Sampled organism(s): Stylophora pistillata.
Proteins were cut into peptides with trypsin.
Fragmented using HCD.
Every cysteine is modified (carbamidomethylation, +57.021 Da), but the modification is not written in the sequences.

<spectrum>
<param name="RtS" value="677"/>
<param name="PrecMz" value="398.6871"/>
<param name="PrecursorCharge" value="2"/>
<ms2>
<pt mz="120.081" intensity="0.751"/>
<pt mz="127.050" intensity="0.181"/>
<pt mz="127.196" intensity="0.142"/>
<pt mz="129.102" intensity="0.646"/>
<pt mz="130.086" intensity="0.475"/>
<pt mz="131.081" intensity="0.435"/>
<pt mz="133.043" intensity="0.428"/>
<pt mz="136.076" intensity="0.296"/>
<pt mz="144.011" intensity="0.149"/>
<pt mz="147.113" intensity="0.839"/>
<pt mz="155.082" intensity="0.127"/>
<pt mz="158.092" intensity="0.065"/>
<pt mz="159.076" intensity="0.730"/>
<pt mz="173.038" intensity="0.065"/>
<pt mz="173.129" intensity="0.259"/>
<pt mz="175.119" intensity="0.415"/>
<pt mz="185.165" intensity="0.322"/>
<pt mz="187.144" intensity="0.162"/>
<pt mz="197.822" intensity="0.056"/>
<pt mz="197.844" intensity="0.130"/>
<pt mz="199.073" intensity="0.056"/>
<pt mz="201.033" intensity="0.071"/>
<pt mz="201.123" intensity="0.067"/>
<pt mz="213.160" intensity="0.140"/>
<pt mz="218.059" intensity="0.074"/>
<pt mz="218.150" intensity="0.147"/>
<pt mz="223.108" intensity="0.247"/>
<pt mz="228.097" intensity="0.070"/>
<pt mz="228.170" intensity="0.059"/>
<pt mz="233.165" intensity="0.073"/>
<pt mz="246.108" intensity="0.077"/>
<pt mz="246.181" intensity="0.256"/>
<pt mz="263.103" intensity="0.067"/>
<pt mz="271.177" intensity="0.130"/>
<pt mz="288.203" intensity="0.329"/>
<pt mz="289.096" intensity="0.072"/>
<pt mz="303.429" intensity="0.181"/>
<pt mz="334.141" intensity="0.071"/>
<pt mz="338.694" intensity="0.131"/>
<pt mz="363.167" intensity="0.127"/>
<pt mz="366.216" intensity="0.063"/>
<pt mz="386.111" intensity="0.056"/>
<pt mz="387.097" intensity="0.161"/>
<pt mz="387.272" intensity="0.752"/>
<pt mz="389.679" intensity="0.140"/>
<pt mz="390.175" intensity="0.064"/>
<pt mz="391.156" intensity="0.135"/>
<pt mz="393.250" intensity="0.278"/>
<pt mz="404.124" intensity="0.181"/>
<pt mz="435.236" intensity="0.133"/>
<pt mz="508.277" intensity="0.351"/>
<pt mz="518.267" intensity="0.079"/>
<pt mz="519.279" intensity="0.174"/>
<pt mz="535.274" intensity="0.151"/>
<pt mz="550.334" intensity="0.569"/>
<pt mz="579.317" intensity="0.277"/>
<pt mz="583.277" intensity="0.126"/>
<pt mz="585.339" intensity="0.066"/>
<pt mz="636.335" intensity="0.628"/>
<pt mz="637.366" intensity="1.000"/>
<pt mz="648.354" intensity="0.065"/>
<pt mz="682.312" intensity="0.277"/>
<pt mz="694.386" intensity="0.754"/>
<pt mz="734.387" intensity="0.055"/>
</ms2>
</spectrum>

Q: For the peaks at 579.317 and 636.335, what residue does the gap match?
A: A difference of 57.018 is observed; it matches glycine (G), residue mass 57.021.

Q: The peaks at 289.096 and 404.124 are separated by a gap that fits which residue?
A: A difference of 115.028 is observed; it matches aspartate (D), residue mass 115.027.

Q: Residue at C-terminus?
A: Lysine (K).

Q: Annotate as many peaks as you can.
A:
m/z 147.113: y1
m/z 246.181: y2
m/z 393.250: y3
m/z 508.277: y4
m/z 579.317: y5
m/z 636.335: y6
m/z 218.059: b2
m/z 289.096: b3
m/z 404.124: b4
m/z 129.102: y1-H2O
m/z 130.086: y1-NH3
m/z 228.170: y2-H2O
m/z 386.111: b4-H2O
m/z 133.043: a1
m/z 389.679: prec-H2O²⁺
m/z 390.175: prec-NH3²⁺
m/z 334.141: ADF internal
m/z 120.081: F immonium

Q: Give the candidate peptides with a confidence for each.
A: CGADFVK (99%)

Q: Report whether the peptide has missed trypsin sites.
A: Zero missed sites.